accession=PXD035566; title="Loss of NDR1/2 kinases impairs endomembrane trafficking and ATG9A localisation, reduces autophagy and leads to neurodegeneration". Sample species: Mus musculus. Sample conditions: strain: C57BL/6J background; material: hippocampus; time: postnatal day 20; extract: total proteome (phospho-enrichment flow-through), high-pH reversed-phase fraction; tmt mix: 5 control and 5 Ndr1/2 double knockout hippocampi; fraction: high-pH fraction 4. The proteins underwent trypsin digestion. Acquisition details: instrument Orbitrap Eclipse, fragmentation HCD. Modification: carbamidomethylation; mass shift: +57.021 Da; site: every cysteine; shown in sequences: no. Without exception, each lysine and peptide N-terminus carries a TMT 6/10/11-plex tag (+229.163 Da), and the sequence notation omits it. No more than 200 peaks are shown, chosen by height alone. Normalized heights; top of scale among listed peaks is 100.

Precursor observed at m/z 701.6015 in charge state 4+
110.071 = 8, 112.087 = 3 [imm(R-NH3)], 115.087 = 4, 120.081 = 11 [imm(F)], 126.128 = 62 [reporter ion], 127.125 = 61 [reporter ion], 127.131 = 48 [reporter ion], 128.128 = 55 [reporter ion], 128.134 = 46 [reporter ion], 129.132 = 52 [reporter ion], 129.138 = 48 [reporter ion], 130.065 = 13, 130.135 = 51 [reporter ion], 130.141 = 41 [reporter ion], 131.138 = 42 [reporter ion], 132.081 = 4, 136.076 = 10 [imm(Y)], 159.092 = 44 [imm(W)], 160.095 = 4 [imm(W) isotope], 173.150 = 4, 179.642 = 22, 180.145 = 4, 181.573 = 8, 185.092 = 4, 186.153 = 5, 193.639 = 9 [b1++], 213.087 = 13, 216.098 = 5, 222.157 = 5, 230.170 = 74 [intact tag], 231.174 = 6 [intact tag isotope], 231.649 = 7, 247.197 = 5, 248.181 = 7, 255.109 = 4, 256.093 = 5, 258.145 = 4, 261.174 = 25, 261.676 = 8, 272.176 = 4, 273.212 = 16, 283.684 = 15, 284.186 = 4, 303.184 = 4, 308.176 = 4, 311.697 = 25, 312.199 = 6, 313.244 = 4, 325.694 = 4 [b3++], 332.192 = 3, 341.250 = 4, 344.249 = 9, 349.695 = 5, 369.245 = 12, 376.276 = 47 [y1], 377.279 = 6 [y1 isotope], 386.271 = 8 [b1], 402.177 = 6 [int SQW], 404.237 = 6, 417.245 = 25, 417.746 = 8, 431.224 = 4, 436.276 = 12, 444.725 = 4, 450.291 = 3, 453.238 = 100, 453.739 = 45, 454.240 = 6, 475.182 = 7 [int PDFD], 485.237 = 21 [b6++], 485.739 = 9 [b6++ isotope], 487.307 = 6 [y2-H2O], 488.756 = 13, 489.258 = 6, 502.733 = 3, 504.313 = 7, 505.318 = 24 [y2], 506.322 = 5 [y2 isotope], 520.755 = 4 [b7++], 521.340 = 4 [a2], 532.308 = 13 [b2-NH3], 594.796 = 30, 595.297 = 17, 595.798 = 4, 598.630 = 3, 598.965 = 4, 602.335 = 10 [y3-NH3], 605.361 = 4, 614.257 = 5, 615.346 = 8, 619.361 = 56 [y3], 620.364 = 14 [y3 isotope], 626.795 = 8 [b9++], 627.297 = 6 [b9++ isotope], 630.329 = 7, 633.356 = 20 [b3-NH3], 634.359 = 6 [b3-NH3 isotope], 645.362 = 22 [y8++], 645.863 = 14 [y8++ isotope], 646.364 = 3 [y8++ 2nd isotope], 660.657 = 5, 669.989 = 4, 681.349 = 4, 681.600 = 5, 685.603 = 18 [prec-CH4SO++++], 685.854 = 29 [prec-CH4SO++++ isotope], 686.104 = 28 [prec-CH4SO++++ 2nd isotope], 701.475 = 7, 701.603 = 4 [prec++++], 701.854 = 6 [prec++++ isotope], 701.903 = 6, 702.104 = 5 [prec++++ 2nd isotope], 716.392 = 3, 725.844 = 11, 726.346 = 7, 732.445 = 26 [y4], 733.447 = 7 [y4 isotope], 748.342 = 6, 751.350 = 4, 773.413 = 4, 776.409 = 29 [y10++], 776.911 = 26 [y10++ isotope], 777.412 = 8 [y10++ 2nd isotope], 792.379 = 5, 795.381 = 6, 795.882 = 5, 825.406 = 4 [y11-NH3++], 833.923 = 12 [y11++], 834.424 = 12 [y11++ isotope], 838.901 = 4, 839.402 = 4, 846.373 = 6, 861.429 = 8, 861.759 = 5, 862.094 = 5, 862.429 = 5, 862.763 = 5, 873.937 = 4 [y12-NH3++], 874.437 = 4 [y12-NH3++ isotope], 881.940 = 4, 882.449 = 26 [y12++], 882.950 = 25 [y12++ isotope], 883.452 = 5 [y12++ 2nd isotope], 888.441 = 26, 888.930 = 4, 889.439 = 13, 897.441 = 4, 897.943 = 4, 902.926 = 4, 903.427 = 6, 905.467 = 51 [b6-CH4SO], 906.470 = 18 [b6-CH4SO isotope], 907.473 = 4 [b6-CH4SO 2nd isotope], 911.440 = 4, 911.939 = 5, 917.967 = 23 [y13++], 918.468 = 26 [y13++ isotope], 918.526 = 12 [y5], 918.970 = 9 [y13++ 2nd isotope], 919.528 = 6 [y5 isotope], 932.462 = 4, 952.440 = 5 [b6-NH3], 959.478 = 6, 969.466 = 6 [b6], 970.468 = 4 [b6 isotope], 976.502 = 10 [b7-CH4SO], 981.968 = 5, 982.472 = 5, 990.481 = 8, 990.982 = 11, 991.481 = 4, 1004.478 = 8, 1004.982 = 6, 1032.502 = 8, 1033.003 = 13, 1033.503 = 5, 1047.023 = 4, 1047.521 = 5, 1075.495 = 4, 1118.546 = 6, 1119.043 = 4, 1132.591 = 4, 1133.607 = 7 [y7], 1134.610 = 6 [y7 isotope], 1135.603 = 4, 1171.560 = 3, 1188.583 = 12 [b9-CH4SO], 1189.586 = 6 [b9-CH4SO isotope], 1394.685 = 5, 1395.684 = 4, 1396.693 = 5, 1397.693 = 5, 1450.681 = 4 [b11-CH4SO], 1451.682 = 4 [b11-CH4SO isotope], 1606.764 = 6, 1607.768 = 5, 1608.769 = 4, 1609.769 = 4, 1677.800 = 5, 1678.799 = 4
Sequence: RYTM(+15.99)GDAPDFDRSQWLNEK (0.99)
Mods: oxidation on M4
Formula: C117[13C]8H189N31[15N]2O38S
Mass error: -1.1 ppm
Intensity explained: 61%
Bond coverage: 13 of 18
Measured neutral mass: 2802.377 Da
Order not fixed by the main ion series: Y2-T3, M4-D6, F10-D11, S13-Q14